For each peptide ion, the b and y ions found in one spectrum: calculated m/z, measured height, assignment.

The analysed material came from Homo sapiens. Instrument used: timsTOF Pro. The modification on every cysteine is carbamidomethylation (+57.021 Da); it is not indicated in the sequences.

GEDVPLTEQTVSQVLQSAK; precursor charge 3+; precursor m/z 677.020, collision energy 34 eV
[302.10,531] [b3+]
[305.18,1000] [y3+]
[546.32,400] [y5+]
[611.30,631] [b6+]
[645.39,169] [y6+]
[712.35,223] [b7+]
[773.45,492] [y7+]
[814.95,692] [y15++]
[841.39,685] [b8+]
[860.48,800] [y8+]
[959.55,569] [y9+]
[969.45,569] [b9+]
[1060.60,623] [y10+]
[1188.66,777] [y11+]
[1317.70,785] [y12+]

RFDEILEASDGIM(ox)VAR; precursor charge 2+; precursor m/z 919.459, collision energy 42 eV
[345.22,583] [y3+]
[419.20,636] [b3+]
[548.25,697] [b4+]
[662.37,258] [y6+]
[864.42,1000] [y8+]
[1176.55,227] [b10+]
[1177.59,856] [y11+]

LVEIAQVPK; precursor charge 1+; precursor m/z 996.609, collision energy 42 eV
[342.20,407] [b3+]
[343.23,669] [y3+]
[455.29,600] [b4+]
[471.29,427] [y4+]
[526.32,379] [b5+]
[542.33,469] [y5+]
[654.38,538] [b6+]
[753.45,1000] [b7+]

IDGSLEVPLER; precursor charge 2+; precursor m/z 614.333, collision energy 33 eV
[304.16,396] [y2+]
[417.25,525] [y3+]
[514.30,508] [y4+]
[613.37,1000] [y5+]
[742.41,373] [y6+]
[855.49,435] [y7+]
[924.50,486] [b9+]
[999.55,350] [y9+]
[1053.55,469] [b10+]
[1114.57,480] [y10+]

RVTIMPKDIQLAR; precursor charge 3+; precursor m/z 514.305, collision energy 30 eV
[301.18,362] [b5++]
[357.22,663] [b3+]
[359.24,418] [y3+]
[470.31,735] [b4+]
[470.78,495] [y8++]
[471.27,725] [b8++]
[487.30,424] [y4+]
[600.38,1000] [y5+]
[601.35,811] [b5+]
[698.40,500] [b6+]
[715.41,918] [y6+]
[826.50,867] [b7+]
[843.50,740] [y7+]
[940.56,510] [y8+]
[941.52,515] [b8+]

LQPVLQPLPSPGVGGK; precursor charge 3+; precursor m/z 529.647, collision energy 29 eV
[242.15,585] [b2+]
[339.20,516] [b3+]
[360.22,218] [y4+]
[417.25,410] [y5+]
[438.27,873] [b4+]
[514.30,638] [y6+]
[551.36,548] [b5+]
[601.33,1000] [y7+]
[679.41,665] [b6+]
[698.38,904] [y8+]
[776.47,505] [b7+]
[811.47,239] [y9+]
[889.55,277] [b8+]
[908.52,697] [y10+]

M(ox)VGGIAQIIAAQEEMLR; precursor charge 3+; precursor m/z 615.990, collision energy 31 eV
[304.13,312] [b3+]
[545.28,286] [b6+]
[548.29,1000] [y4+]
[673.33,725] [b7+]
[677.33,281] [y5+]
[786.42,344] [b8+]
[805.39,466] [y6+]
[876.42,354] [y7+]
[947.46,312] [y8+]
[1060.55,487] [y9+]

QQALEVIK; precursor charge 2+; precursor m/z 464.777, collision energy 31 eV
[257.12,678] [b2+]
[260.20,512] [y2+]
[328.16,523] [b3+]
[359.27,678] [y3+]
[488.31,385] [y4+]
[570.29,747] [b5+]
[601.39,753] [y5+]
[672.43,1000] [y6+]
[800.49,264] [y7+]

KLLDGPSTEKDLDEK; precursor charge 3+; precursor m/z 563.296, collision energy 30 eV
[276.16,720] [y2+]
[355.27,932] [b3+]
[470.30,856] [b4+]
[504.27,839] [y4+]
[527.32,890] [b5+]
[581.29,813] [y10++]
[592.81,1000] [b11++]
[609.80,898] [y11++]
[619.29,831] [y5+]
[649.35,712] [b12++]
[667.31,813] [y12++]
[706.87,517] [b13++]
[711.40,796] [b7+]
[723.85,712] [y13++]
[747.39,644] [y6+]
[771.39,983] [b14++]
[780.39,212] [y14++]
[812.45,602] [b8+]
[876.43,746] [y7+]
[941.49,669] [b9+]
[977.48,483] [y8+]
[1064.51,788] [y9+]
[1218.58,76] [y11+]

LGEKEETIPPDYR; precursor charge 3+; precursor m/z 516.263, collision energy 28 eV
[324.16,484] [y5++]
[338.18,1000] [y2+]
[453.21,516] [y3+]
[550.26,367] [y4+]
[557.29,873] [b5+]
[647.31,585] [y5+]
[686.34,458] [b6+]
[760.40,287] [y6+]
[787.38,394] [b7+]